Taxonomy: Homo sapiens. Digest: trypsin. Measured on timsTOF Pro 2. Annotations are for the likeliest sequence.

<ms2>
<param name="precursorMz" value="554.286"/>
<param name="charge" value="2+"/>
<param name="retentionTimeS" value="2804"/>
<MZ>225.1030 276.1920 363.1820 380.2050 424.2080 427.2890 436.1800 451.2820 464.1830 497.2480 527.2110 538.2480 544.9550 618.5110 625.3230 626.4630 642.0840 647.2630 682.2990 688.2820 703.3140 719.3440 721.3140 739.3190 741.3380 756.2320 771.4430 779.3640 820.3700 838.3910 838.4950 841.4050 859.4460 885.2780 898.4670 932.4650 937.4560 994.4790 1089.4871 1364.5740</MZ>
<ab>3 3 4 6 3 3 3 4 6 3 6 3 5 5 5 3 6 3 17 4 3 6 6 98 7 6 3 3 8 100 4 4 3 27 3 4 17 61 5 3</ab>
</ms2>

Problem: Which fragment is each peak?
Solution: 538.2480 = y4, 682.2990 = y6 +GS, 739.3190 = y7 +G, 838.3910 = y8 +V, 937.4560 = y9 +V, 994.4790 = y10 +G, 721.3140 = y7-H2O

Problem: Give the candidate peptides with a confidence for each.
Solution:
* IGVVGGSDFEK (prob. 99%)